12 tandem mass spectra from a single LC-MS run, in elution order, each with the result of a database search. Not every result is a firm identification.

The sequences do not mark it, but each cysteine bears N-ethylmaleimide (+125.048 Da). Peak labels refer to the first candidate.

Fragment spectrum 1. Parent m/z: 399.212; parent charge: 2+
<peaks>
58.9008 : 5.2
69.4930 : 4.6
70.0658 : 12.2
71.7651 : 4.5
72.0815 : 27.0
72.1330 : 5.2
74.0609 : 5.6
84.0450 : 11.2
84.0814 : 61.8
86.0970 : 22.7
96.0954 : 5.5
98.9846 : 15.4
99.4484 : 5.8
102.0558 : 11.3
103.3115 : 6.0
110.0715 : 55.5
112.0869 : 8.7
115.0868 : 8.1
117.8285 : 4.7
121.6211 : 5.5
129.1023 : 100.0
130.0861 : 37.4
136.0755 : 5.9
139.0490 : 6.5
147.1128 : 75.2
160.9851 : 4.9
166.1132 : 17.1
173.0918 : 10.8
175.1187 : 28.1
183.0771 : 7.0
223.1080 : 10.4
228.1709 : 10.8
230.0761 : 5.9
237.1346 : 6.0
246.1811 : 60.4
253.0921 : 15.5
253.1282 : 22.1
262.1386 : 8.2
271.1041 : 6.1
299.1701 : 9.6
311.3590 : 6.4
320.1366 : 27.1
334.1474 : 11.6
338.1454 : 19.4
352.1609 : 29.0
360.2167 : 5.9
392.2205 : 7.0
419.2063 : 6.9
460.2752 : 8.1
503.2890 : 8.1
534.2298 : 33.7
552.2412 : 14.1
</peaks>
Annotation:
y1 +K	147.1128
y2 +V	246.1811
y4 +VD	460.2752
y5²⁺ +H	299.1701
b3 +EAH	338.1454
b5 +VD	552.2412
y1-H2O	129.1023
y1-NH3	130.0861
y2-H2O	228.1709
b2-H2O	183.0771
b3-H2O	320.1366
b4-H2O	419.2063
b5-H2O	534.2298
a1	102.0558
a2	173.0918
int HV	237.1346
int HVD	352.1609
Imm-V	72.0815
Imm-E-H2O	84.0450
Imm-K-NH3	84.0814
Imm-H	110.0715
Best hit: EAHVDVK - 70%

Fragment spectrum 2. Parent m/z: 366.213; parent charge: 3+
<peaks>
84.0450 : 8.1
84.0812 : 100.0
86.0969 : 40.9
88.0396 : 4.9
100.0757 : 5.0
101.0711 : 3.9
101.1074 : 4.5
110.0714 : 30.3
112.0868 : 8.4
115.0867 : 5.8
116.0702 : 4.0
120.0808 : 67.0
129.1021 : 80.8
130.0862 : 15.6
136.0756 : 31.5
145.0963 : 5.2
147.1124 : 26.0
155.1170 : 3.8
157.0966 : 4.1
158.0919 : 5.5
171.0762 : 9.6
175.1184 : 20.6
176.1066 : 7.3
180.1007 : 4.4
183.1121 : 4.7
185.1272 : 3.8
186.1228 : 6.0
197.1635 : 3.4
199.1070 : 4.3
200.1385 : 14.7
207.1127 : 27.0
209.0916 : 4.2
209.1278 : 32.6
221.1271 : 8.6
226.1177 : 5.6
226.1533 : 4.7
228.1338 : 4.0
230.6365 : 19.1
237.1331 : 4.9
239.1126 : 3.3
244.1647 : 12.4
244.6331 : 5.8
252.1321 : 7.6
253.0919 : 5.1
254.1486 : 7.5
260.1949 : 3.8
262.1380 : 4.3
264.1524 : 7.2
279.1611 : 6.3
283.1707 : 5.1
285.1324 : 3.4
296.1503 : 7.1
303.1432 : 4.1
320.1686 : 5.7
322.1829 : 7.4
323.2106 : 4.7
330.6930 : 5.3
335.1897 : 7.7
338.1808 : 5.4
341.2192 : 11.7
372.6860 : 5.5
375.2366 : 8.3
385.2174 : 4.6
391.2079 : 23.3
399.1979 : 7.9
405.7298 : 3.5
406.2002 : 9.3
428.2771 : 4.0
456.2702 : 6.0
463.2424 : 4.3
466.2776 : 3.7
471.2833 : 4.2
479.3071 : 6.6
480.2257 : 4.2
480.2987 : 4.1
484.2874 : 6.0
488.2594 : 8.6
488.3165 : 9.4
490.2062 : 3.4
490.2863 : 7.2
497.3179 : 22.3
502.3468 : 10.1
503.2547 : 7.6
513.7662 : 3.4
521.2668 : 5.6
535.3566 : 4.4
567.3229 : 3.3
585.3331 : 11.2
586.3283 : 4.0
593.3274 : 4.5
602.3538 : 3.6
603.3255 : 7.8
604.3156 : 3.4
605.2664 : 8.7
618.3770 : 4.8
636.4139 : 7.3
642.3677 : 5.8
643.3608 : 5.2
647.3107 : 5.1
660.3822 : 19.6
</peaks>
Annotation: none made
Best hit: unidentified

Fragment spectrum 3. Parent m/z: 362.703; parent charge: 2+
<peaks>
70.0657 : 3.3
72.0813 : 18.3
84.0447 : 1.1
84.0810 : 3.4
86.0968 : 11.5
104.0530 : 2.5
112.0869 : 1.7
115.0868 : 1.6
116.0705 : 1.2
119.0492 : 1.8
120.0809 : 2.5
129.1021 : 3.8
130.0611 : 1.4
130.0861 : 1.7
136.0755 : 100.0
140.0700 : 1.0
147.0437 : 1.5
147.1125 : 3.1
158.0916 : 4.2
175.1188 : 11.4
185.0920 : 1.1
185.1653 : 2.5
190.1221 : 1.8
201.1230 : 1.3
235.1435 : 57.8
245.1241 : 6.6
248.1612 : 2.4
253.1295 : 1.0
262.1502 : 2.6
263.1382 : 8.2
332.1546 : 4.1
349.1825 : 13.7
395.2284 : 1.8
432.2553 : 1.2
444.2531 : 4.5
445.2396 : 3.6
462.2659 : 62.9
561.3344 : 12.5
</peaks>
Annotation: none made
Best hit: not identified

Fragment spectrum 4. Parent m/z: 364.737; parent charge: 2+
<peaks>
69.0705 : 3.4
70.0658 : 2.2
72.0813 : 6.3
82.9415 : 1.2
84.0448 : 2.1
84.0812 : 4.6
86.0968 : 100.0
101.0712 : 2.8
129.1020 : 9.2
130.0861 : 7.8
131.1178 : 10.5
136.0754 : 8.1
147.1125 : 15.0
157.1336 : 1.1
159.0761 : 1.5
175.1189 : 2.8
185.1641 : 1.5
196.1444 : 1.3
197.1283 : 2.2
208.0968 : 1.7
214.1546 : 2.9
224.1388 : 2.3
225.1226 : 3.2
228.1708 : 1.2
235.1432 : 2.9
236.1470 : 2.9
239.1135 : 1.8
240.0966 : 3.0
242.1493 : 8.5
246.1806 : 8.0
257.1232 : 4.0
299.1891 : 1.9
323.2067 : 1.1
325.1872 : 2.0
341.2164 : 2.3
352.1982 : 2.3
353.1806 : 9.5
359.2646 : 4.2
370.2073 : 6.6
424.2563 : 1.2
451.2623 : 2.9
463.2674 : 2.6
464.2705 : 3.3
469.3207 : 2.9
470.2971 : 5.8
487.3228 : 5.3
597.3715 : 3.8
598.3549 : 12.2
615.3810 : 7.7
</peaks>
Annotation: none made
Best hit: not identified

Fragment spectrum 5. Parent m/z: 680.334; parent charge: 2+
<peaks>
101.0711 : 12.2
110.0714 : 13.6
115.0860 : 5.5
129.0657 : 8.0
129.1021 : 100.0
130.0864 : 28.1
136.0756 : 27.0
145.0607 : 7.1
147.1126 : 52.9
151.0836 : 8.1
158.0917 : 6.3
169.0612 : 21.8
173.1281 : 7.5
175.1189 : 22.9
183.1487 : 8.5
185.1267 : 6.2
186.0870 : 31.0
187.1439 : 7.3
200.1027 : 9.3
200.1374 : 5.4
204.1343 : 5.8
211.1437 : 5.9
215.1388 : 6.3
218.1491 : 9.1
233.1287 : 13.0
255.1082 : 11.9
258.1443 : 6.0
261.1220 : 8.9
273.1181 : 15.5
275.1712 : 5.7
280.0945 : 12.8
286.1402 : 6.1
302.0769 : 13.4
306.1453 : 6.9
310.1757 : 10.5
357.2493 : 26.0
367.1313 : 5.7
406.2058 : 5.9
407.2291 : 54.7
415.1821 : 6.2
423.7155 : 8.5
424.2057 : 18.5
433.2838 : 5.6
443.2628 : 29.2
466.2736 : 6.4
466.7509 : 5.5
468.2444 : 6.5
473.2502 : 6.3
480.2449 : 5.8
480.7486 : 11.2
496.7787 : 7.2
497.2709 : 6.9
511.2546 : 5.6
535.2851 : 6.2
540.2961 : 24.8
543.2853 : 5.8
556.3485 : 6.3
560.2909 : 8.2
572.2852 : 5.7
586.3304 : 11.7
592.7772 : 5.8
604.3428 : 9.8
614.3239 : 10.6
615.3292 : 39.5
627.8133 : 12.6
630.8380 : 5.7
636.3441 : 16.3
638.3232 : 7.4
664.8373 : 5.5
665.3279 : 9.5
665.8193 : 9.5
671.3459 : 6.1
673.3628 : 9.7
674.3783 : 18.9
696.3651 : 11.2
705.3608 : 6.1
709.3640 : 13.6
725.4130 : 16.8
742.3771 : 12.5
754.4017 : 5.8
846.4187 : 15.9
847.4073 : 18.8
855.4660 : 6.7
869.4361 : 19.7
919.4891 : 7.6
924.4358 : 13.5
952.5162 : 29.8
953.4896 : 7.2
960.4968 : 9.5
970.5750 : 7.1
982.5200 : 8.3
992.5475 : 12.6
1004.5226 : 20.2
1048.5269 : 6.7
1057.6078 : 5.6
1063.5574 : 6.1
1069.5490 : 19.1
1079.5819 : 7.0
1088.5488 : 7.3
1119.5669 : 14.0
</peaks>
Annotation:
y1 +R	175.1189
y3 +KY	466.2736
y5 +GD	638.3232
y6 +A	709.3640
y7 +H	846.4187
y7²⁺	423.7155
y8²⁺ +V	473.2502
b3 +DGI	286.1402
b4 +E	415.1821
y1-NH3	158.0917
a2	145.0607
a3	258.1443
Imm-H	110.0714
Imm-Y	136.0756
Best hit: DGIEVHAGDKYR - 80%

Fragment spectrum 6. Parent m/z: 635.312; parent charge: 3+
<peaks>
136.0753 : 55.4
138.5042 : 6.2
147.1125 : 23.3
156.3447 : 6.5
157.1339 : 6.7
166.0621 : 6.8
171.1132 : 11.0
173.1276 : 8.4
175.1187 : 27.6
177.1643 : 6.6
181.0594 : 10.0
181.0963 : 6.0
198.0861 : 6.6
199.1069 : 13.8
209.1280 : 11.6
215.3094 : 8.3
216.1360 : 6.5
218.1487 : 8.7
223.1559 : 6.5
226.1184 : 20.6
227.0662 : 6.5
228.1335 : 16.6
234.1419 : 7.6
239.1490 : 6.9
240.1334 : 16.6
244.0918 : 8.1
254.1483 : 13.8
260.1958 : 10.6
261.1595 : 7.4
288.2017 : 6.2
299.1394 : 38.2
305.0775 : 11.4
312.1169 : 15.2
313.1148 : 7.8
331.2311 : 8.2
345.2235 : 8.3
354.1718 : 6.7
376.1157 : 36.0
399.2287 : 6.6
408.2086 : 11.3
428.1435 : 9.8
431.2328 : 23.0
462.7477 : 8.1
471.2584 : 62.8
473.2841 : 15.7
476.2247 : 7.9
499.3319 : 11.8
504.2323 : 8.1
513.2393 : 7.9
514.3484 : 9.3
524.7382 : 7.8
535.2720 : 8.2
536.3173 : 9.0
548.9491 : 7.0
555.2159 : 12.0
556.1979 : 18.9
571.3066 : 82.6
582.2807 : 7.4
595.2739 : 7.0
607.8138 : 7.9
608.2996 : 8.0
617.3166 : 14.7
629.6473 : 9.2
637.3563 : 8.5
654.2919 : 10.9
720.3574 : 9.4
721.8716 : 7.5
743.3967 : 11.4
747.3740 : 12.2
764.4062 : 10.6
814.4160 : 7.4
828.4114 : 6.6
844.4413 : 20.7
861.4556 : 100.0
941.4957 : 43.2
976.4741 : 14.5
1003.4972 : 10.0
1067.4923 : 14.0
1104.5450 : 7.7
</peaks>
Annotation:
y1 +R	175.1187
y2 +L	288.2017
y3 +G	345.2235
y4 +Q	473.2841
y6 +QY	764.4062
y7 +P	861.4556
y7²⁺	431.2328
y8 +D	976.4741
b2 +QD	244.0918
y6-NH3	747.3740
y10-H2O²⁺	607.8138
y10-NH3²⁺	608.2996
y12-NH3²⁺	721.8716
b2-NH3	227.0662
b3-H2O	313.1148
b4-NH3	428.1435
b5-H2O	555.2159
b5-NH3	556.1979
b6-H2O	654.2919
b9-H2O²⁺	513.2393
int VQKD	471.2584
Imm-Y	136.0753
Best hit: QDSNQVQKDPQYQGLR - 99%

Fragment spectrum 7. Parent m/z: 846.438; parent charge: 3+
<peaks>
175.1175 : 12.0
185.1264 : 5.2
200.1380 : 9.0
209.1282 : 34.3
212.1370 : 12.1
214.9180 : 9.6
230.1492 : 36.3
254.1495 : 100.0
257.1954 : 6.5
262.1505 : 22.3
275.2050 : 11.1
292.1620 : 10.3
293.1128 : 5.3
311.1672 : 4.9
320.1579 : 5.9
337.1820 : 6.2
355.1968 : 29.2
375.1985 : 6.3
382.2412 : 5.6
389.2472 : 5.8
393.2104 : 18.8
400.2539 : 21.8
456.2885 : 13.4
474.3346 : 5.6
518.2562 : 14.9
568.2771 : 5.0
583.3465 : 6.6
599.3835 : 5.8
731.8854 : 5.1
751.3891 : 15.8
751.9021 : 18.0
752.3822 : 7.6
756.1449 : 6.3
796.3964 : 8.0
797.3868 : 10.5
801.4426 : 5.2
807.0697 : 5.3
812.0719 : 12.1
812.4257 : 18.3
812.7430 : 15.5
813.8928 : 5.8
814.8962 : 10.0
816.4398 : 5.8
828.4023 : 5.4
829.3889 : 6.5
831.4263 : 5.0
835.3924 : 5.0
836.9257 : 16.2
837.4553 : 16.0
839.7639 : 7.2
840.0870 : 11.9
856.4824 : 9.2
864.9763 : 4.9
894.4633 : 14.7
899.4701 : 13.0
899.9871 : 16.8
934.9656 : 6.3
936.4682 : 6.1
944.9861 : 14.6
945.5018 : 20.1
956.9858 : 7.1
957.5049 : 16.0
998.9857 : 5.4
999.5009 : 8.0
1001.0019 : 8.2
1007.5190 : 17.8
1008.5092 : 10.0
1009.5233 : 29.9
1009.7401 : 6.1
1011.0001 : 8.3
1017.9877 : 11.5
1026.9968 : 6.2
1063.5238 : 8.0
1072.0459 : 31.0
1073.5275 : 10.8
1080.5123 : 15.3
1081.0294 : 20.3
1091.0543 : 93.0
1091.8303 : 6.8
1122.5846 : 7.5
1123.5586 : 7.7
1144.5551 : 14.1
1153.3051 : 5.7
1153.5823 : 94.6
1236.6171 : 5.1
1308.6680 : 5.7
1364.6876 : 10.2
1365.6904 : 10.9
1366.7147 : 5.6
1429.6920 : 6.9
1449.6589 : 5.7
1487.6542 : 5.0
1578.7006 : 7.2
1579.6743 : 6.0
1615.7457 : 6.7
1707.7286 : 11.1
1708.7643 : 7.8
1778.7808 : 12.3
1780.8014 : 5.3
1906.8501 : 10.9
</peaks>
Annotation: none made
Best hit: no peptide assigned

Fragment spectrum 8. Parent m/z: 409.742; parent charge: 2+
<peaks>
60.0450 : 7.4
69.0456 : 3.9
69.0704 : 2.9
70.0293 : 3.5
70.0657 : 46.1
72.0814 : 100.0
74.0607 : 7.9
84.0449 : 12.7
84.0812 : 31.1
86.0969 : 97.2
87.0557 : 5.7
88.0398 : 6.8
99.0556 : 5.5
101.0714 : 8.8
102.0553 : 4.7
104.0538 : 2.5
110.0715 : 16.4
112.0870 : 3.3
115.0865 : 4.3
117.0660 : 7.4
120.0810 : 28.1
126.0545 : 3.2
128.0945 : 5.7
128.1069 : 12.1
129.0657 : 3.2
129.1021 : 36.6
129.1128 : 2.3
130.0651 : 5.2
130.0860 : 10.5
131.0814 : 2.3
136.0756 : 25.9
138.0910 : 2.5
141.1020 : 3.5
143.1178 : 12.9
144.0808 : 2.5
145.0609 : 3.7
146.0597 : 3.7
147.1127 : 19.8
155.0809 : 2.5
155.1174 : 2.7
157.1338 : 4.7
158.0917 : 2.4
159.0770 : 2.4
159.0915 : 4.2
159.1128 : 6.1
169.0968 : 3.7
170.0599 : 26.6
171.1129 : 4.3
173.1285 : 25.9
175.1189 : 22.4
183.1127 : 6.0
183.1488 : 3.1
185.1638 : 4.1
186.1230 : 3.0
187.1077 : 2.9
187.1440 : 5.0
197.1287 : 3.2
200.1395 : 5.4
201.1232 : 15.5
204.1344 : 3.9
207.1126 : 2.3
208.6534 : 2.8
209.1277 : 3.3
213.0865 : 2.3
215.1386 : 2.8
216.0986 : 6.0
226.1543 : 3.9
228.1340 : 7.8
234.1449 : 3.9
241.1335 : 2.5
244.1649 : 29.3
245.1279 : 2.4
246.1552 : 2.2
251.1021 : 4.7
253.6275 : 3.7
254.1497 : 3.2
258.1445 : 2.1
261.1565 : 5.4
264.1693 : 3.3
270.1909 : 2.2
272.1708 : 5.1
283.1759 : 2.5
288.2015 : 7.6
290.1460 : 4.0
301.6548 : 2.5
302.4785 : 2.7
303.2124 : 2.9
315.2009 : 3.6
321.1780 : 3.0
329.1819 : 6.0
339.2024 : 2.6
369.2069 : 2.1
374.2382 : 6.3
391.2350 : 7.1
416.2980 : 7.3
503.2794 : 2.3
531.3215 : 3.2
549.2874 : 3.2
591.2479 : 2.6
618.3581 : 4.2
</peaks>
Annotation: none made
Best hit: unassigned

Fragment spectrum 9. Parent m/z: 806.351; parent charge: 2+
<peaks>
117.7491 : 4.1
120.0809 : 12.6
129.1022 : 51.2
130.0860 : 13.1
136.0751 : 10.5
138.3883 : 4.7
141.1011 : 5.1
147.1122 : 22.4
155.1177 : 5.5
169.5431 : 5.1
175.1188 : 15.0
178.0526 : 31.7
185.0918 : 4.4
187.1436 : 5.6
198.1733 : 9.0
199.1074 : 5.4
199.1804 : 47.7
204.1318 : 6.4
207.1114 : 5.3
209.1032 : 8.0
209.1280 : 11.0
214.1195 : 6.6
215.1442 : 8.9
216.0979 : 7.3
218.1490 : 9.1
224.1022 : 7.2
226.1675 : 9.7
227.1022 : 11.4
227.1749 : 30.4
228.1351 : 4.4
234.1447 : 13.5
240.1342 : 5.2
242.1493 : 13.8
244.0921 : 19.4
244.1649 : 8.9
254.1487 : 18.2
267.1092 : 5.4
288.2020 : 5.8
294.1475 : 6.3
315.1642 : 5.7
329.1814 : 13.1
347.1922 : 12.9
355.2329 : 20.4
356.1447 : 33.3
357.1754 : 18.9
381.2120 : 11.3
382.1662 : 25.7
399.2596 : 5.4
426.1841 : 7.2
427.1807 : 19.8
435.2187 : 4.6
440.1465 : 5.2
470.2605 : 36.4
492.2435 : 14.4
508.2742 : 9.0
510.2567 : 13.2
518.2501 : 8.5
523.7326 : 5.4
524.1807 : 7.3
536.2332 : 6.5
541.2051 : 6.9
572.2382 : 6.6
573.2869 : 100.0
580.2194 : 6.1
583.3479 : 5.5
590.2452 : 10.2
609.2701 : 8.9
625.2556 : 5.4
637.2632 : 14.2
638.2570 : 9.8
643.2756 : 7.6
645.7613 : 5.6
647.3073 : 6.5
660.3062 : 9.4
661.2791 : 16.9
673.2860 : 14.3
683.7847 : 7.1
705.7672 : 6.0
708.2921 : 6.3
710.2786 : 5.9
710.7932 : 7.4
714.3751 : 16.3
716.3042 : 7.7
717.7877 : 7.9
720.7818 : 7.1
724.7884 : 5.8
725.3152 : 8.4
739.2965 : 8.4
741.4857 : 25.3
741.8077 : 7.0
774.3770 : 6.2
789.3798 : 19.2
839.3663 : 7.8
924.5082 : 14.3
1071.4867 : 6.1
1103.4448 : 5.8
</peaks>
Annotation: none made
Best hit: none found

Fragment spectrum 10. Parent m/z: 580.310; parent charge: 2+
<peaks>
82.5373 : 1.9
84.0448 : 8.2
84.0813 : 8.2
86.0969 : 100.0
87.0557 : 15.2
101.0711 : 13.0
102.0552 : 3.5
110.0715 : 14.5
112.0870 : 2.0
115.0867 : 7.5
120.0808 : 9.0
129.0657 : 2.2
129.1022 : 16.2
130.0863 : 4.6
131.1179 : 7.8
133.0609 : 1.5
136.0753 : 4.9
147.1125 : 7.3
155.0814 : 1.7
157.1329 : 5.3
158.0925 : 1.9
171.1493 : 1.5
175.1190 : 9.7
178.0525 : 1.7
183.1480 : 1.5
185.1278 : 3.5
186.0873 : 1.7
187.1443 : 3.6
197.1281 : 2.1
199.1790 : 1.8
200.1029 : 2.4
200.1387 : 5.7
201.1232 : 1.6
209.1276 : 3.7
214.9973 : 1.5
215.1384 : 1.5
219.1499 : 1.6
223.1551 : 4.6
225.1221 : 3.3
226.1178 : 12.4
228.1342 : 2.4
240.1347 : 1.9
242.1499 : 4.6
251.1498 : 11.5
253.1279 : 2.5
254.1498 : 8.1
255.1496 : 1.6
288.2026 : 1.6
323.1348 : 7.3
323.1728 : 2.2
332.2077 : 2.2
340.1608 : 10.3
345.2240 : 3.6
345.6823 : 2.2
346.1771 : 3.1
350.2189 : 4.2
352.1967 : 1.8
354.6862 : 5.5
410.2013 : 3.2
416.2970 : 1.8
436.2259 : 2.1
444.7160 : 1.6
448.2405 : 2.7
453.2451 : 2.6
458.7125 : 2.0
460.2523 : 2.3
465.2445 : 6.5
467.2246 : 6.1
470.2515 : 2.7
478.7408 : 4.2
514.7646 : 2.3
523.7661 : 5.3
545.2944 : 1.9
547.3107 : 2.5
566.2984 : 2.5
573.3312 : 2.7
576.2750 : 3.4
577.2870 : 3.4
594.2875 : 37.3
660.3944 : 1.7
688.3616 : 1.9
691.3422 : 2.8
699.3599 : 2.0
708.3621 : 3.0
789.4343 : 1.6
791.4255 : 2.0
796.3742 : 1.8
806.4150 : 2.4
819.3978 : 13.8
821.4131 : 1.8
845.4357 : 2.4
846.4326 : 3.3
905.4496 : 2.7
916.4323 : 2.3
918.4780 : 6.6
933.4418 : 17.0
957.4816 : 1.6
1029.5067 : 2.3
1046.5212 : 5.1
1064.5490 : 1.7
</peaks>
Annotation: none made
Best hit: no reliable match

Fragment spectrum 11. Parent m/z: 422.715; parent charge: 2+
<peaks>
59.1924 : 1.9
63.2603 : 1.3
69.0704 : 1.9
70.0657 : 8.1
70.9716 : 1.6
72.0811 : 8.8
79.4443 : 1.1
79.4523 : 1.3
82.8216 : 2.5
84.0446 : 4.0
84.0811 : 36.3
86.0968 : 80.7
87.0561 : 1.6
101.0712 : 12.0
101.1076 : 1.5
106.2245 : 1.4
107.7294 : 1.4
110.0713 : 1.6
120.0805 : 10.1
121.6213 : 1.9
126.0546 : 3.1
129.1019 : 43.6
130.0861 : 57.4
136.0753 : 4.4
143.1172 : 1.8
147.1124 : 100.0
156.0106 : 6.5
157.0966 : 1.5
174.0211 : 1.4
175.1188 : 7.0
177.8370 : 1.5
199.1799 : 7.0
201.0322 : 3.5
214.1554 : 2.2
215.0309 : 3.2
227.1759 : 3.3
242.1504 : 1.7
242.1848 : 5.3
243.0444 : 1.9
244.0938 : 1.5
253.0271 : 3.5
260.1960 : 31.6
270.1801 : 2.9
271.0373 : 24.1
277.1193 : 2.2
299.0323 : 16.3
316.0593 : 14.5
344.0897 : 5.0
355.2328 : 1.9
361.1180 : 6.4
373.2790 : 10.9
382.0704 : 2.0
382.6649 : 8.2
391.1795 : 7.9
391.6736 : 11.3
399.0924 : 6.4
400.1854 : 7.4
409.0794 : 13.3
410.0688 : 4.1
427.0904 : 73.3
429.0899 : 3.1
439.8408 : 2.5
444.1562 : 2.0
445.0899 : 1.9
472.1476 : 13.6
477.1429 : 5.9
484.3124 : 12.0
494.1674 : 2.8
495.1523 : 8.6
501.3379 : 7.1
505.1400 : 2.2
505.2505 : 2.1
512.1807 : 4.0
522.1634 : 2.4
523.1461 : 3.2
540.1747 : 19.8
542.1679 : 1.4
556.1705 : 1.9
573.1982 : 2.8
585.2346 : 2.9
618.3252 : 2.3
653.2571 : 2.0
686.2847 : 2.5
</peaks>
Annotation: none made
Best hit: not identified

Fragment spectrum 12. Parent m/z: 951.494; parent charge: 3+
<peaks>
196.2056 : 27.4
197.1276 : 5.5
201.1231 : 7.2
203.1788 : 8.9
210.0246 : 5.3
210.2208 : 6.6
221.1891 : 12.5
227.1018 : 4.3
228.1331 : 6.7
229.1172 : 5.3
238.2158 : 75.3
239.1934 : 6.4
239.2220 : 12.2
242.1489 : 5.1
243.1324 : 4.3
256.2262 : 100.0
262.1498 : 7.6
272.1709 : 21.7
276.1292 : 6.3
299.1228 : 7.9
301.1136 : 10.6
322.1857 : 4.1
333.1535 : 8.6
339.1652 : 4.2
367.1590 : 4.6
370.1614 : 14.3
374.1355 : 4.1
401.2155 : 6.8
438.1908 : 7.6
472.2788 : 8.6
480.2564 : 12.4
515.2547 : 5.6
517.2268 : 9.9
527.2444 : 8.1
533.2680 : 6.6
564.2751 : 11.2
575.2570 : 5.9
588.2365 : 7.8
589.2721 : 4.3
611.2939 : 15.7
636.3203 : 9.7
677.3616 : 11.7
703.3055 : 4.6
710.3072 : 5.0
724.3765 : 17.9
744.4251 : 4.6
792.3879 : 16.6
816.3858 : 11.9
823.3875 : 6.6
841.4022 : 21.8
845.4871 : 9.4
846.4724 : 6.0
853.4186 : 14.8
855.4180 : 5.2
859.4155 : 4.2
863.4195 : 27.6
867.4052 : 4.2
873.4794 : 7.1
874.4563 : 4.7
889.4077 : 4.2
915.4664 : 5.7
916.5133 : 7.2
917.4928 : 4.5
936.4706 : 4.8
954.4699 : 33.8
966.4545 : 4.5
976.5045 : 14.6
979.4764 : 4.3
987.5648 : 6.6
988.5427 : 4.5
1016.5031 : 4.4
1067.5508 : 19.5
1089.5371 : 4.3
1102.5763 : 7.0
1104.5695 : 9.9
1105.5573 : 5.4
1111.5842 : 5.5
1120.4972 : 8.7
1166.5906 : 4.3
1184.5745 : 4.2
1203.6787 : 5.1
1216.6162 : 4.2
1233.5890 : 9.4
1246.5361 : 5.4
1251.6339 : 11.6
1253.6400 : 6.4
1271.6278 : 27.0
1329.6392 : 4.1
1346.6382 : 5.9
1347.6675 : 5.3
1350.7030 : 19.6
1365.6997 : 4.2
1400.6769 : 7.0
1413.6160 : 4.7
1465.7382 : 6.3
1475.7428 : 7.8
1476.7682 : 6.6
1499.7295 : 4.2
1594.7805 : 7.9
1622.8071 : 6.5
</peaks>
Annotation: none made
Best hit: not identified

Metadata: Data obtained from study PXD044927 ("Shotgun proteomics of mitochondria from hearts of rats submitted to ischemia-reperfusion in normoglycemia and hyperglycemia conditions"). Source species: Rattus norvegicus. The sample: material: cardiac mitochondria; treatment: ex vivo ischemia-reperfusion; medium: hyperglycemic Krebs-Henseleit buffer. Peptides were produced with trypsin as the protease. Spectrometer: Q Exactive HF.